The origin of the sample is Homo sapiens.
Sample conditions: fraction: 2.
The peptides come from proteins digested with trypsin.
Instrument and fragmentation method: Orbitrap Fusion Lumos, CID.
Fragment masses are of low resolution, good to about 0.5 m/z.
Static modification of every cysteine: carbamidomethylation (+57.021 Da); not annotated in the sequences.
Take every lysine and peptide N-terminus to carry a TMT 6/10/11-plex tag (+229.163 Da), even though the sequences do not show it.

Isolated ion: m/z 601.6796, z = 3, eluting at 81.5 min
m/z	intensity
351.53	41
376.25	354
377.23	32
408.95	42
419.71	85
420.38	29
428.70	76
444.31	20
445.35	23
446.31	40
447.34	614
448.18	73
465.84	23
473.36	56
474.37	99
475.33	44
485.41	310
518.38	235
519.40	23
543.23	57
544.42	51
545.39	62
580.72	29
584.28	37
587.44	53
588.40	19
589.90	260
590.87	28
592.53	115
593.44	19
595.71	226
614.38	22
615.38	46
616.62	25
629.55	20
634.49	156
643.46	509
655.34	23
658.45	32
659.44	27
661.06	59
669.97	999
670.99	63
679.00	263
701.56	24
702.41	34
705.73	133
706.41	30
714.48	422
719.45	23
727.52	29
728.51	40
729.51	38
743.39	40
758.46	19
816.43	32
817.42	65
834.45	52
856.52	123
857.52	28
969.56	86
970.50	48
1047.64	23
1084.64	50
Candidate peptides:
1. DLSPTLIDNSAAK: 99%
Modified residues: only the fixed ones
Formula: C73[13C]8H137N17[15N]2O26
Monoisotopic mass: 1802.0191 Da
Error: -1.2 ppm
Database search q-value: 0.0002
Protein: CTTNBP2 N-terminal-like protein (CTTNBP2NL, Q9P2B4)
Organism: Homo sapiens
Measured neutral mass: 1802.017 Da
Identified fragments:
ion	m/z
y1	376.25
y2	447.34
y3	518.38
y5	719.45
y6	834.45
y7++	474.37
b3	545.39
b5	743.39
b6	856.52
b7	969.56
b7++	485.41
b8	1084.64
b10++	643.46
b11++	679.00
b12++	714.48
y4-H2O	587.44
y5-NH3	702.41
b6-H2O++	419.71
b10-H2O++	634.49
b11-H2O++	669.97
precursor-H2O+++	595.71
y1 isotope	377.23
y2 isotope	448.18
y3 isotope	519.40
b6 isotope	857.52
b7 isotope	970.50